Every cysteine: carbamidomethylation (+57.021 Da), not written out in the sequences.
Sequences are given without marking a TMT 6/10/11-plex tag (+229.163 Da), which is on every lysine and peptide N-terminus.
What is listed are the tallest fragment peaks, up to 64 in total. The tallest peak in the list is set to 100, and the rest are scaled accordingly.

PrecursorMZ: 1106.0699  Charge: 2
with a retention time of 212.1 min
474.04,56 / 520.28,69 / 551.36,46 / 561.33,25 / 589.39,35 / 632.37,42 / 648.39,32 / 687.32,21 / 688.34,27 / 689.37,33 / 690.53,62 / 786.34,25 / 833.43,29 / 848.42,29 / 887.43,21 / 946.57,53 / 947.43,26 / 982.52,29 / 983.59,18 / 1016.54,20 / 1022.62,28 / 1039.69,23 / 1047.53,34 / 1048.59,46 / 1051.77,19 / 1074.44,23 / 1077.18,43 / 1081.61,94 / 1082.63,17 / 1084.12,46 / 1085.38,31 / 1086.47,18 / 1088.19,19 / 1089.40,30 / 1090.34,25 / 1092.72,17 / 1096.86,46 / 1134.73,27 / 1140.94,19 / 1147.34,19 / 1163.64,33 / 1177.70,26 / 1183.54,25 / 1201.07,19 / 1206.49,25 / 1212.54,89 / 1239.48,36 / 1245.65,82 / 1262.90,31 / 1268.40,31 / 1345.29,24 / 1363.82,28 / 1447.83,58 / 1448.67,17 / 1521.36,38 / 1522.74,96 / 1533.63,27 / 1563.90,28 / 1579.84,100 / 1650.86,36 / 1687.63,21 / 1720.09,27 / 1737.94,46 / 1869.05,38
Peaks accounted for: y5 = 648.39, y7 = 848.42, y9 = 1048.59, y10 = 1177.70, y10++ = 589.39, y13 = 1522.74, y14 = 1579.84, y15 = 1650.86, y16 = 1737.94, y17 = 1869.05, b4 = 632.37, b5 = 689.37, b6 = 786.34, b7 = 887.43, b9 = 1163.64, b11 = 1363.82, b13 = 1563.90, b8-H2O = 1016.54, y4 or b3 = 561.33, p-H2O++ = 1096.86
Proposed sequence: IMSAGPTFETVAESCLLR
How sure: confident
PTMs: only the fixed ones; Elemental formula: C93[13C]4H160N23[15N]O30S2; Error: -1.2 ppm; Explained intensity: 34%; Cleavages seen: 11 of 17; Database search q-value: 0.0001; From protein: Purine nucleoside phosphorylase (Pnp, P85973); Residues: 193-210

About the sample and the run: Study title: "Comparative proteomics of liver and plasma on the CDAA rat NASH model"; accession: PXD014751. The biological source of the sample is Rattus norvegicus. Sample details: strain: Han Wistar (RjHan:WI); time: 12 weeks on diet; diet: CDAA and CSAA animals mixed in one TMT plex. The digesting enzyme was trypsin. The mass spectrometer used was Orbitrap Fusion Lumos, with CID as the fragmentation method. Expect fragment mass errors of up to 0.5 m/z.